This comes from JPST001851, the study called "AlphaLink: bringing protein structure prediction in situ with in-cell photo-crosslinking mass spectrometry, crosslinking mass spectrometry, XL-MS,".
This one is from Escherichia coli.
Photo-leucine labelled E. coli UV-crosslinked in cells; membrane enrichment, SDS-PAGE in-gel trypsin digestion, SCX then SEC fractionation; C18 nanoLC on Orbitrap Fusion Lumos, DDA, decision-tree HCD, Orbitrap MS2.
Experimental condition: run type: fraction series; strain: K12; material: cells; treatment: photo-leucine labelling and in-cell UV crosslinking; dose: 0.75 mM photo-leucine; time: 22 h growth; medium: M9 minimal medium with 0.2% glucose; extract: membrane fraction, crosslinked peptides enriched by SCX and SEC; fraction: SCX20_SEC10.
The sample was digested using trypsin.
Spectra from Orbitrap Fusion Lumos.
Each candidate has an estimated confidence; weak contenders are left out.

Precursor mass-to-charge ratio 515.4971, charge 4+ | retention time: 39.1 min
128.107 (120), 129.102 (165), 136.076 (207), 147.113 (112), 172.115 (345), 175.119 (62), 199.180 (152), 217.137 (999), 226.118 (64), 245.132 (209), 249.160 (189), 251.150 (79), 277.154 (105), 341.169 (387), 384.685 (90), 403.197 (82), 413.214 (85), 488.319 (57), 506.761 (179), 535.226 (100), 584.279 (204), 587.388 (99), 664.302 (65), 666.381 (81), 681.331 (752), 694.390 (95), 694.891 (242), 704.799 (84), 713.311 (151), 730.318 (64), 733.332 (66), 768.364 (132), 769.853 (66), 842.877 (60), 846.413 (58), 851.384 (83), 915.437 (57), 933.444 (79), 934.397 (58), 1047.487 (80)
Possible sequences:
1. MIIYLHGFDSNSPGNHEK: 0.99
Error: -1.8 ppm; Matched intensity: 68%; Bond coverage: 9 of 17; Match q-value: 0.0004; Taxon: Escherichia coli; Measured neutral mass: 2057.959 Da; Order taken from the database: M1-I2, H6-N11, G14-N15, H16-E17
Fragment matches: 129.10 y1-H2O; 136.08 Y immonium; 147.11 y1; 217.14 a2; 245.13 b2; 249.16 internal-IY-CO; 251.15 internal-LH; 277.15 internal-IY; 341.17 y6++; 384.69 y7++; 413.21 y3; 535.23 internal-PGNHE; 584.28 y5; 664.30 y6-NH3; 681.33 y6; 704.80 y13-NH3++; 713.31 y13++; 768.36 y7; 769.85 y14++; 842.88 y15-NH3++; 851.38 y15++